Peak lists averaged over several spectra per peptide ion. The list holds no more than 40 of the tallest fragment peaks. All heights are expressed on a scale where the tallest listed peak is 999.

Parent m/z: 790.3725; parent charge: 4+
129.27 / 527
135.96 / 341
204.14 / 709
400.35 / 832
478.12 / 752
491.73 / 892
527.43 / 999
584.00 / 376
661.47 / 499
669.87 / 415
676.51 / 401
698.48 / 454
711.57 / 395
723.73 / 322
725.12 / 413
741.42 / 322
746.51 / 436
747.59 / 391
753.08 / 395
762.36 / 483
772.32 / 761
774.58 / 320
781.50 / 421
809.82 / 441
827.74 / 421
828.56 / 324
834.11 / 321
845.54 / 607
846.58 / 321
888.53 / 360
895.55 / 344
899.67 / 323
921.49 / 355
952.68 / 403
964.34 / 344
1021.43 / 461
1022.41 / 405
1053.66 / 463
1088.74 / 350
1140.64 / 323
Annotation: y2 at 204.14, y4 at 400.35, b10 2+ or y10 2+ at 527.43, b11 2+ at 584.00, y6 at 661.47, b7 at 746.51, y14 2+ at 753.08, y22 3+ at 772.32, y15 2+ at 809.82, b8 at 845.54, b8 isotope at 846.58, y8 at 895.55, y9 at 952.68, y29 3+ at 1021.43, y11 at 1140.64
Best match: PGLHGFHVHALGDTTNGC(cam)M(ox)STGPHFNPVGK
Est. probability: 99%
Elemental formula: C137H204N42O41S2; Bond coverage: 12 of 29; Source protein: Superoxide dismutase [Cu-Zn] 2 (SODCC.1, P11428); Protein positions: 38-67; Protein's organism: Zea mays

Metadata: Organism: Zea mays. The spectra were recorded with HCD fragmentation. Fragment tolerance: 0.5 m/z.